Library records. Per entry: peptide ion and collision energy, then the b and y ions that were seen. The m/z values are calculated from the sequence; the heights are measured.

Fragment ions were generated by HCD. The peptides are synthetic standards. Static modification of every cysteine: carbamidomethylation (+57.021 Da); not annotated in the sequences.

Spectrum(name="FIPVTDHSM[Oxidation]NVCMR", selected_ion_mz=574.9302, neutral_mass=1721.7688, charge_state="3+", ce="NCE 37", data=[(175.119, 536, "y1"), (261.160, 344, "b2"), (306.159, 218, "y2"), (466.190, 666, "y3"), (525.718, 803, "y8^2"), (565.258, 348, "y4"), (583.231, 239, "y9^2"), (633.755, 999, "y10^2"), (679.301, 669, "y5"), (683.289, 739, "y11^2"), (731.815, 599, "y12^2"), (826.337, 301, "y6"), (913.369, 757, "y7"), (1050.428, 257, "y8"), (1165.455, 93, "y9"), (1266.502, 141, "y10")])

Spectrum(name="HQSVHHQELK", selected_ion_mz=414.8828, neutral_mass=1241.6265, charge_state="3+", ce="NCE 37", data=[(147.113, 900, "y1"), (260.197, 160, "y2"), (266.125, 999, "b2"), (353.157, 170, "b3"), (363.675, 223, "b6^2"), (427.704, 280, "b7^2"), (452.225, 193, "b4"), (589.284, 541, "b5")])

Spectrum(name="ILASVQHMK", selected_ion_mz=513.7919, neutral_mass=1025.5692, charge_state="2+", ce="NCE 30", data=[(147.113, 113, "y1"), (227.175, 357, "b2"), (278.153, 35, "y2"), (298.213, 40, "b3"), (365.189, 57, "y6^2"), (400.708, 99, "y7^2"), (415.212, 106, "y3"), (457.250, 166, "y8^2"), (543.271, 66, "y4"), (642.339, 81, "y5"), (729.371, 278, "y6"), (749.430, 10, "b7"), (800.408, 999, "y7"), (913.492, 196, "y8")])

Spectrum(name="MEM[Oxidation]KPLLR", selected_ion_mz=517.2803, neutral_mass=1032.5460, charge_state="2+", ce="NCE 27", data=[(175.119, 308, "y1"), (261.090, 247, "b2"), (288.203, 16, "y2"), (387.239, 606, "y6^2"), (401.287, 19, "y3"), (408.126, 184, "b3"), (451.760, 162, "y7^2"), (498.340, 999, "y4"), (536.221, 57, "b4"), (626.435, 294, "y5"), (773.470, 265, "y6"), (859.442, 214, "b7"), (902.513, 85, "y7")])

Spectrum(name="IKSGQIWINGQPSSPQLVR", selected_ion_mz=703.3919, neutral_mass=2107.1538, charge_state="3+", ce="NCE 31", data=[(175.119, 132, "y1"), (242.186, 54, "b2"), (274.187, 18, "y2"), (306.695, 49, "y5^2"), (329.218, 11, "b3"), (387.271, 18, "y3"), (442.253, 229, "y8^2"), (514.298, 64, "b5"), (549.309, 45, "b10^2"), (612.383, 193, "y5"), (627.382, 104, "b6"), (699.415, 109, "y6"), (786.447, 185, "y7"), (797.423, 15, "b15^2"), (813.462, 139, "b7"), (883.500, 999, "y8"), (926.546, 96, "b8"), (933.995, 13, "y17^2"), (1011.558, 21, "y9"), (1040.589, 16, "b9"), (1068.580, 41, "y10"), (1097.610, 30, "b10"), (1182.623, 37, "y11"), (1225.669, 47, "b11")])

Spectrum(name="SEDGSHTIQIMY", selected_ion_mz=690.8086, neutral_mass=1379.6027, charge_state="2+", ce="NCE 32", data=[(182.081, 309, "y1"), (217.082, 104, "b2"), (313.122, 274, "y2"), (332.109, 28, "b3"), (414.180, 23, "b8^2"), (478.209, 119, "b9^2"), (534.751, 30, "b10^2"), (554.264, 7, "y4"), (613.221, 96, "b6"), (714.269, 212, "b7"), (827.353, 281, "b8"), (955.412, 999, "b9"), (1068.496, 448, "b10"), (1164.535, 9, "y10"), (1199.536, 45, "b11")])